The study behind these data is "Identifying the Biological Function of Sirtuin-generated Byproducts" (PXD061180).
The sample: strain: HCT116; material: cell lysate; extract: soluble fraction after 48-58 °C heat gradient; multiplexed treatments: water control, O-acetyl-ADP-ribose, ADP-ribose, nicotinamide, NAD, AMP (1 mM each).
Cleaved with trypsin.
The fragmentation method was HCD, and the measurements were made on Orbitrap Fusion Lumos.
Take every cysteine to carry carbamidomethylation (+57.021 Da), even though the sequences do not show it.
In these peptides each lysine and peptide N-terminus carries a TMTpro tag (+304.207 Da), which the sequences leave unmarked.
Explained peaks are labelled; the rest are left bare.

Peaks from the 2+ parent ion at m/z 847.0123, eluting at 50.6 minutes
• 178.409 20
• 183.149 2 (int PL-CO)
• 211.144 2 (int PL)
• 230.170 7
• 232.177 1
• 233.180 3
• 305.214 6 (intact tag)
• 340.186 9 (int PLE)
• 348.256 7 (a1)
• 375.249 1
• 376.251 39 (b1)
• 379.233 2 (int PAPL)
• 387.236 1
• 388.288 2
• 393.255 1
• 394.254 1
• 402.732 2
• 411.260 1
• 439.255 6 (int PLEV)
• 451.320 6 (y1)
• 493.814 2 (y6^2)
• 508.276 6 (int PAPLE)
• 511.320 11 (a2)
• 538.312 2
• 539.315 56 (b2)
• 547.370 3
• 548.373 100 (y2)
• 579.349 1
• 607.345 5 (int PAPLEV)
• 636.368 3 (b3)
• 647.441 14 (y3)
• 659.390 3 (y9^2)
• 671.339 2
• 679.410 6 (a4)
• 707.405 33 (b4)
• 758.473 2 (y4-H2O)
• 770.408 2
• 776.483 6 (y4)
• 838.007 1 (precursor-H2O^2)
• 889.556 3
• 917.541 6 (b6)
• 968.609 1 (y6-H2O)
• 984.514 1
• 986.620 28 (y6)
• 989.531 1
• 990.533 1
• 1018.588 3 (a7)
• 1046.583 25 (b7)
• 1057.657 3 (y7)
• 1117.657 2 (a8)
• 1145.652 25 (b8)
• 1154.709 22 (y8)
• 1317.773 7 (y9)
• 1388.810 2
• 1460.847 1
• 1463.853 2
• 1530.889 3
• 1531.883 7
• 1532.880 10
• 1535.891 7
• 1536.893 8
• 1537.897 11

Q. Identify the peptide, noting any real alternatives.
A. AYPAPLEVPK - high

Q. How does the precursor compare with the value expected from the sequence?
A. The deviation from the calculated m/z of 847.0126 is -0.4 ppm.

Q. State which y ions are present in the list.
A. y1, y2, y3, y4, y6, y7, y8 and y9.

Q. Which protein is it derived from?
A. 26S proteasome non-ATPase regulatory subunit 1 (PSMD1, Q99460), residues 812 to 821.

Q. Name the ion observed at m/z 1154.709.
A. m/z: 1154.709 | Ion: y8 | Description: the last 8 residues (PAPLEVPK), charge 1+